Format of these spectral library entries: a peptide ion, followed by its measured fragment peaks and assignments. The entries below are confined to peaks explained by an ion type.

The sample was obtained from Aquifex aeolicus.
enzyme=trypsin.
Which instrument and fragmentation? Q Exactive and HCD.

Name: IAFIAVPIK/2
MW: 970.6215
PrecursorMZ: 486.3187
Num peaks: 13
157.134 76 a2
185.128 48 b2
233.163 24 internal-FI-CO
260.196 40 y2
261.158 17 internal-FI
332.198 25 b3
357.250 100 y3
527.356 28 y5
597.377 31 b6-H2O
615.390 21 b6
640.442 31 y6
787.500 31 y7
858.542 22 y8
Match probability: 99%

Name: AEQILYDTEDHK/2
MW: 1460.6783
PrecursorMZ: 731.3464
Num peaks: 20
173.092 23 a2
201.087 33 b2
214.155 20 internal-QI-CO
242.149 9 internal-QI
258.109 8 internal-EQ
266.161 15 y2-H2O
284.172 39 y2
329.146 100 b3
399.197 12 y3
414.234 13 a4
442.229 26 b4
622.299 11 y10-H2O^2
629.291 20 y5
744.317 28 y6
889.368 12 y7-H2O
907.379 85 y7
1002.448 11 y8-H2O
1020.461 77 y8
1133.551 32 y9
1261.608 7 y10
Match probability: 99%

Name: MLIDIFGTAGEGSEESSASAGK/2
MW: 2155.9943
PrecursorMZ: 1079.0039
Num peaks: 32
204.134 16 y2
217.137 39 a2
229.118 11 internal-ID
245.132 65 b2
275.172 11 y3
342.202 28 internal-LID
358.216 17 b3
362.203 24 y4
376.187 9 internal-DIF
433.244 11 y5
455.287 9 internal-LIDI
473.243 100 b4
520.271 18 y6
558.332 17 a5
586.326 19 b5
607.304 24 y7
733.397 8 b6
736.351 14 y8
865.385 8 y9
952.419 12 y10
1009.444 43 y11
1138.485 17 y12
1195.506 84 y13
1266.544 45 y14
1367.590 24 y15
1406.604 15 y16-H2O
1424.615 88 y16
1553.683 14 y17-H2O
1554.660 11 y17-NH3
1571.682 87 y17
1684.758 10 y18
1799.798 21 y19
Match probability: 99%

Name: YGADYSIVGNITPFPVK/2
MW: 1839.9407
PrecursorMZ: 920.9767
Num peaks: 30
169.134 9 internal-PV-CO
197.128 10 internal-PV
221.092 27 b2
244.093 8 internal-GAD
251.102 9 internal-YS
292.129 12 b3
343.234 57 y3
346.176 11 internal-TPF
379.161 10 a4
407.156 54 b4
441.248 6 internal-PFPV
490.304 7 y4
542.224 17 a5
570.219 12 b5
587.356 77 y5
639.238 7 b6-H2O
657.256 7 b6
688.408 27 y6
742.341 5 a7
752.318 6 b7-H2O
770.338 7 b7
801.490 7 y7
915.529 15 y8
972.551 100 y9
1053.613 13 y10-H2O
1071.619 93 y10
1184.704 41 y11
1271.735 61 y12
1434.800 16 y13
1549.832 9 y14
Match probability: 99%

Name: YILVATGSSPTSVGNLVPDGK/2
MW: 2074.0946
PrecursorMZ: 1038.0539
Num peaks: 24
185.165 4 internal-LV-CO
204.134 18 y2
213.160 4 internal-LV
249.159 18 a2
277.154 36 b2
319.161 5 y3
390.238 32 b3
398.203 9 y4-H2O
416.214 100 y4
461.314 3 a4
489.307 8 b4
515.279 13 y5
560.344 4 b5
799.430 15 y8
874.468 3 b9-H2O
898.506 3 y9
985.535 3 y10
1183.632 23 y12
1270.665 10 y13
1357.692 6 y14
1414.713 14 y15
1515.764 16 y16
1586.800 16 y17
1685.879 3 y18
Match probability: 99%

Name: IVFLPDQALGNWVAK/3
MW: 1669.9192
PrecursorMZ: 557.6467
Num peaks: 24
159.092 33 Imm-W
185.165 60 a2
201.123 9 y2-NH3
213.087 17 internal-PD
213.160 46 b2
218.150 21 y2
233.165 19 internal-FL-CO
261.159 12 internal-FL
317.216 12 y3
341.147 32 internal-PDQ
358.148 19 internal-GNW
360.228 48 b3
412.183 21 internal-PDQA
445.317 13 a4
473.311 21 b4
503.297 9 y4
599.814 16 y11^2
617.339 13 y5
674.364 100 y6
787.448 51 y7
813.451 12 b7
858.483 30 y8
1101.562 9 y10
1198.614 11 y11
Match probability: 99%